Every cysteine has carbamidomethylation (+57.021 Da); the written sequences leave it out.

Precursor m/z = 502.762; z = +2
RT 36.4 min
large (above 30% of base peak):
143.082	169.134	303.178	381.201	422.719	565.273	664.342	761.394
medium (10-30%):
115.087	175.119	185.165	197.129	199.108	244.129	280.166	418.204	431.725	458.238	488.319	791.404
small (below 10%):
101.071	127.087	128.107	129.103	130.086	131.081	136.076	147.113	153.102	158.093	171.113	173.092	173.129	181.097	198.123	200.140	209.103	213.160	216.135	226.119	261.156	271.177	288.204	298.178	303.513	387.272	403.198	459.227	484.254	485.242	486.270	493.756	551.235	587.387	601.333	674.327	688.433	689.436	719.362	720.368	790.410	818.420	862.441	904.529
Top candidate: AATPVFDGAR
ID confidence: near certain
PTMs: none
Elemental formula: C44H69N13O14
Backbone bonds with an ion: 7 of 9
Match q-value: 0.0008
Order not shown by the fragments: G8-A9
Fragment ions: y1 at 175.119; y3 at 303.178; y4 at 418.204; y5 at 565.273; y6 at 664.342; y7 at 761.394; y7^2 at 381.201; y8 at 862.441; y8^2 at 431.725; b2 at 143.082; b3 at 244.129; y1-NH3 at 158.093; y8-H2O^2 at 422.719; y9-H2O^2 at 458.238; b3-H2O at 226.119; a2 at 115.087; a3 at 216.135; p-H2O^2 at 493.756; int. PV-CO at 169.134; int. TP-CO at 171.113; int. AT at 173.092; int. TP-H2O at 181.097; int. PV at 197.129; int. TP at 199.108; int. TPV-H2O at 280.166; int. TPV at 298.178; int. PVFD at 459.227

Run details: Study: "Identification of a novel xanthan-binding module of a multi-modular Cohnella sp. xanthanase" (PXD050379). Sample from Cohnella sp. A xanthan-degrading Cohnella sp. isolate from spoiled food thickener was grown on LB, glucose mineral medium or xanthan mineral medium. Culture supernatant secretomes (three biological replicates per medium) were compared by label-free proteomics to find xanthan-induced enzymes, leading to the xanthanase CspXan9 and its novel CBM66 xanthan-binding module. Proteins were digested with trypsin. The spectra come from Q Exactive HF, and fragmentation was by HCD.